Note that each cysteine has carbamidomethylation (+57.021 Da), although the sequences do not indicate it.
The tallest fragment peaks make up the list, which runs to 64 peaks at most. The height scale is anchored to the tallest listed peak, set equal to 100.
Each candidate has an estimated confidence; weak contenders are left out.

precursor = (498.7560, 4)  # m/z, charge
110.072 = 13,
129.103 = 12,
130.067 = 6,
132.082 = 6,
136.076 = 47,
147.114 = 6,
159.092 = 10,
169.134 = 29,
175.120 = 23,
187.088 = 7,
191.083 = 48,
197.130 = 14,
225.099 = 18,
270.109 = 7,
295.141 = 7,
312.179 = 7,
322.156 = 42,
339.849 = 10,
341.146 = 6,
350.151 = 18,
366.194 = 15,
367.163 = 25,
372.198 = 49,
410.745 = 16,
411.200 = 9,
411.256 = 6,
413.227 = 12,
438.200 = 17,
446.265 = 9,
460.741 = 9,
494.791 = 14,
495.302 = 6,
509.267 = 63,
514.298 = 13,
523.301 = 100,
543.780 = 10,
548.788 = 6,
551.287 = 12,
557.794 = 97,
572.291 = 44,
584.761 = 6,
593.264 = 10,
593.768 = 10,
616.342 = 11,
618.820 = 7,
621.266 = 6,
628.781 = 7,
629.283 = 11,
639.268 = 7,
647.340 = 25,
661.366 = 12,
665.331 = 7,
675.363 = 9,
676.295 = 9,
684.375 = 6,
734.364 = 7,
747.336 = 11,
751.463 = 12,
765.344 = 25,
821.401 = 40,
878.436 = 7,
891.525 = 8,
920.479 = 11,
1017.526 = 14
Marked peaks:
mz,ion
175.120,y1 +R
312.179,y2 +H
413.227,y3 +T
647.340,y5 +PH
821.401,y7 +SS
920.479,y8 +V
460.741,y8^2
1017.526,y9 +P
509.267,y9^2
339.849,y9^3
557.794,y10^2 +P
372.198,y10^3
765.344,b8
878.436,b9 +L
548.788,y10-18^2
676.295,b7-18
747.336,b8-18
270.109,PGD internal
341.146,PGDA internal
367.163,PPGD internal
438.200,PPGDA internal
551.287,PPGDAL internal
110.072,Imm-H
Putative peptide: EPTPPGDALPPVSSPHTHR, very strong, 99%
Elemental formula: C87H134N26O28
Monoisotopic mass: 1990.9861 Da
Mass error: +4.4 ppm
Matched intensity: 43%
Cleavages seen: 9 of 18
Source protein: Epidermal growth factor receptor kinase substrate 8-like protein 2 (EPS8L2, Q9H6S3)
Protein positions: 467-485
Protein's organism: Homo sapiens
Observed mass: 1990.995 Da

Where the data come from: The sample under study is from Homo sapiens. Acquired with HCD fragmentation.